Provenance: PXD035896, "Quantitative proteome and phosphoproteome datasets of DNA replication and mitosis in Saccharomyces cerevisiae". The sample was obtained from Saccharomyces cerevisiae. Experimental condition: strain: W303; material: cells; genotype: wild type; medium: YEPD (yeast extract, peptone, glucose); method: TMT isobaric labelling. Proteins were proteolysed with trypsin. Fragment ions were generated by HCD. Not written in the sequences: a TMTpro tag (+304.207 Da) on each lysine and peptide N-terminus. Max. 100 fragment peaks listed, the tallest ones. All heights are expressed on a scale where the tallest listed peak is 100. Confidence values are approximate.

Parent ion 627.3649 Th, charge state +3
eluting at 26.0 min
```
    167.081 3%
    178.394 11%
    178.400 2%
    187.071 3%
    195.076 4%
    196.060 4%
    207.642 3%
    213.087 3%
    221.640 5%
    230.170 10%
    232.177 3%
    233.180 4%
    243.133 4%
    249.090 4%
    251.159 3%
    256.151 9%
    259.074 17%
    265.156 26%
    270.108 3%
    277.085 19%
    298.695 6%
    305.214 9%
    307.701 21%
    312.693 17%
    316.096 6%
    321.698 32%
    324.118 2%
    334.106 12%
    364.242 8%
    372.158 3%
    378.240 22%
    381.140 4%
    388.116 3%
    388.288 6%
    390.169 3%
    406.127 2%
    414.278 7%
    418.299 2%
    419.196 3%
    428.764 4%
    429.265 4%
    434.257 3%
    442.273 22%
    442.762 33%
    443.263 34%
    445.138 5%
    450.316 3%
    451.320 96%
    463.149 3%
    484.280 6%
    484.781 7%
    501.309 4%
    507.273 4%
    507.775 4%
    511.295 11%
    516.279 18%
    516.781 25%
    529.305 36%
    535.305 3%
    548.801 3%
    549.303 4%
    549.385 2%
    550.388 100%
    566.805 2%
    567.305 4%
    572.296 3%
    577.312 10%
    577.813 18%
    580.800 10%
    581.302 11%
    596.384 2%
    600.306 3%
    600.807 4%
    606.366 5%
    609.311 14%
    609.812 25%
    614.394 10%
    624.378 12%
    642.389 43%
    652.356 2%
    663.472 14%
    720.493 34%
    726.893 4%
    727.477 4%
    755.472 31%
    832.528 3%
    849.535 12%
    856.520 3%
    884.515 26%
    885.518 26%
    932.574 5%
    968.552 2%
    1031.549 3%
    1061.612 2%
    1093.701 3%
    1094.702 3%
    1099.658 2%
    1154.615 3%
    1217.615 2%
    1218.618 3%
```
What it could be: {"HSLLEM(+15.99)EGIVK": "almost certain"}
Error: -0.3 ppm | Explained intensity: 76% | Bonds covered: 10 of 10 | Source protein: Large ribosomal subunit protein uL11m (MRPL19, P53875) | Precursor neutral mass: 1879.073 Da | Order taken from the database: none
Explained peaks: {"187.071": "internal-EG", "221.640": "b(1)^2", "243.133": "internal-LE", "249.090": "internal-EM(+15.99)-28", "256.151": "b(2)-18^2", "259.074": "internal-EM(+15.99)-18", "265.156": "b(2)^2", "277.085": "internal-EM(+15.99)", "305.214": "cleaved tag", "312.693": "b(3)-18^2", "316.096": "internal-M(+15.99)EG-18", "321.698": "b(3)^2", "334.106": "internal-M(+15.99)EG", "372.158": "internal-LEM(+15.99)-18", "378.240": "b(4)^2", "388.116": "internal-EM(+15.99)E-18", "390.169": "internal-LEM(+15.99)", "406.127": "internal-EM(+15.99)E", "414.278": "a(1)", "442.273": "b(1)", "442.762": "b(5)^2", "443.263": "b(5)^2 M+1", "451.320": "y(1)", "463.149": "internal-EM(+15.99)EG", "501.309": "a(2)", "507.273": "b(6)-18^2", "507.775": "b(6)-18^2 M+1", "511.295": "b(2)-18", "516.279": "b(6)^2", "529.305": "b(2)", "550.388": "y(2)", "580.800": "b(7)^2", "581.302": "b(7)^2 M+1", "600.306": "b(8)-18^2", "609.311": "b(8)^2", "614.394": "a(3)", "624.378": "b(3)-18", "642.389": "b(3)", "663.472": "y(3)", "720.493": "y(4)", "727.477": "a(4)", "755.472": "b(4)", "849.535": "y(5)", "856.520": "a(5)", "884.515": "b(5)", "885.518": "b(5) M+1", "932.574": "y(6)-64", "1031.549": "b(6)", "1061.612": "y(7)-64", "1217.615": "b(8)", "1218.618": "b(8) M+1"}